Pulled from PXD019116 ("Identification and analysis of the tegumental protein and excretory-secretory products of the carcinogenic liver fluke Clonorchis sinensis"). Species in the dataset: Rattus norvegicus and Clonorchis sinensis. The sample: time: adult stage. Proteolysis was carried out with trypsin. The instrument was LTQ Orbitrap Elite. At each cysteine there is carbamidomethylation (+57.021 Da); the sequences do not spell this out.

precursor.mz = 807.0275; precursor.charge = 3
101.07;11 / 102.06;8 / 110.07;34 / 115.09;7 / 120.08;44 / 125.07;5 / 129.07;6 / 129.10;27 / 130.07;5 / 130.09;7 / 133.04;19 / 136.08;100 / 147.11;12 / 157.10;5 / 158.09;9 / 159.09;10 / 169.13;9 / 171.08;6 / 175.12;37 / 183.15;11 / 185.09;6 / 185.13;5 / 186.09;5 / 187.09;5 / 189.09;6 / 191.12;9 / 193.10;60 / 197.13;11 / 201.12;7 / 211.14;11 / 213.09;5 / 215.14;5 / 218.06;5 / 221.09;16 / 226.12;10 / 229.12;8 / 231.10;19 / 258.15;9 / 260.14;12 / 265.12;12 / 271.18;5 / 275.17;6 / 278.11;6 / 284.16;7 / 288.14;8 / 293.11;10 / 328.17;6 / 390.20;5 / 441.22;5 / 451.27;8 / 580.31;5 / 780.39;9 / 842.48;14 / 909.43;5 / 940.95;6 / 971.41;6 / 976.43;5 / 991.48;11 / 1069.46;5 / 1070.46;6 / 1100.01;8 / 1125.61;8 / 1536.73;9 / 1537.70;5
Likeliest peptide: GYGCTTSRPQLECEAEEYLR, probability 0.99
Molecular formula: C100H155N29O37S2 | Mass error: +1.1 ppm | Share of listed intensity explained: 43% | Bond coverage: 10 of 19 | Source protein: Fatty acid amide hydrolase (CSKR_104339, A0A8T1MR98) | Position in protein: 488-507 | Species: Clonorchis sinensis | Measured neutral mass: 2418.061 Da | Residues whose order the peaks leave open: G1-Y2, T6-E12, A15-E16, Y18-L19
Labelled peaks:
101.07,imm. Q
102.06,imm. E
133.04,imm. C(cam)
136.08,imm. Y
158.09,y1-NH3
175.12,y1
193.10,a2
221.09,b2
271.18,y2-NH3
278.11,b3
451.27,y3
580.31,y4
780.39,y6
909.43,y7
940.95,y15^2
991.48,y16^2
1069.46,y8
1070.46,y8 iso1
1100.01,y18^2